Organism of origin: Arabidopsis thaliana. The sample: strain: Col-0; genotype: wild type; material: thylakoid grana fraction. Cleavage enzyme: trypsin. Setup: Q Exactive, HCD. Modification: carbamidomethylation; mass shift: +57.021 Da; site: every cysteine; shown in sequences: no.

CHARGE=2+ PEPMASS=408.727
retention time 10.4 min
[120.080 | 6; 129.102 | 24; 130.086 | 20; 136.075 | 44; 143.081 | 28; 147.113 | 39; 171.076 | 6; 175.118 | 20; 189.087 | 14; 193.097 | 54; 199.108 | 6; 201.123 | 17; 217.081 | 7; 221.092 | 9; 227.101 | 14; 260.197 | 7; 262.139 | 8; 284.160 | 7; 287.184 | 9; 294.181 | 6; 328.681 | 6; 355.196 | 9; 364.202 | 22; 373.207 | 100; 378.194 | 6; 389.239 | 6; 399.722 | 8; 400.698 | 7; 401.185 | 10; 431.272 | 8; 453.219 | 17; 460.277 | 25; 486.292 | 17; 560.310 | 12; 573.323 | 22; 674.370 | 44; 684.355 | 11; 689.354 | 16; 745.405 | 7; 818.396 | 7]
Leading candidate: AATSLPEK
Assignment confidence: 99%
Other possibilities: none
Modifications: none
Elemental formula: C35H61N9O13
Cleavages seen: 6 of 7
Taxon: Arabidopsis thaliana
Precursor neutral mass: 815.439 Da
Order not fixed by the main ion series: P6-E7
Fragment ions: y1 (147.113), y3 (373.207), y4 (486.292), y5 (573.323), y6 (674.370), y7 (745.405), b2 (143.081), y1-H2O (129.102), y1-NH3 (130.086), y3-H2O (355.196), y6-H2O^2 (328.681), y7-H2O^2 (364.202), parent-H2O^2 (399.722), int TS-H2O (171.076), int TS (189.087), int PE-CO (199.108), int SL (201.123), int PE (227.101)
Probably co-isolated: GYVSEEEAGKR [z=3] - y1 (175.118), b2 (221.092), y4 (431.272), y5 (560.310), y6 (689.354), y7 (818.396)